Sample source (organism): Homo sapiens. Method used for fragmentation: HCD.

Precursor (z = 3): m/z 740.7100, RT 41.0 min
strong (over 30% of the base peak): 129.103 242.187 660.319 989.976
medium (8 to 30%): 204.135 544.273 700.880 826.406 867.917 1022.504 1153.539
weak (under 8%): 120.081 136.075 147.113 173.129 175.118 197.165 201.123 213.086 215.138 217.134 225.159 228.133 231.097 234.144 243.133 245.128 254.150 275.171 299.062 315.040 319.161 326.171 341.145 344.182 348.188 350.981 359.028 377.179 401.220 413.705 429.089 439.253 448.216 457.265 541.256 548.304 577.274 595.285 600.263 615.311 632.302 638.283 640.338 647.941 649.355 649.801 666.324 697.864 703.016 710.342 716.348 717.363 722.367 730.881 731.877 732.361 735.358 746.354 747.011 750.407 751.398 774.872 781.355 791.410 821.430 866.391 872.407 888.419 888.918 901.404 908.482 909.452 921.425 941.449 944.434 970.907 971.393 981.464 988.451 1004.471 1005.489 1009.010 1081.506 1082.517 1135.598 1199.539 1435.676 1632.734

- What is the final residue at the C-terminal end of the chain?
  Lysine, K.

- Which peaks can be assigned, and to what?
  147.113 [y1], 204.135 [y2], 319.161 [y3], 544.273 [y6], 615.311 [y7], 826.406 [y9], 413.705 [y9++], 632.302 [y13++], 774.872 [y15++], 867.917 [y16++], 989.976 [y18++], 660.319 [y18+++], 703.016 [y19+++], 242.187 [b2], 401.220 [b6++], 697.864 [b11++], 1009.010 [b18++], 129.103 [y1-H2O], 981.464 [y18-NH3++], 225.159 [b2-NH3], 341.145 [internal-PQD], 716.348 [internal-PFWER], 120.081 [immonium F]

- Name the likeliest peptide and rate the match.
  LKPFWERPPQDPNAPGADGK
Match probability: 99%
Alternatives: none found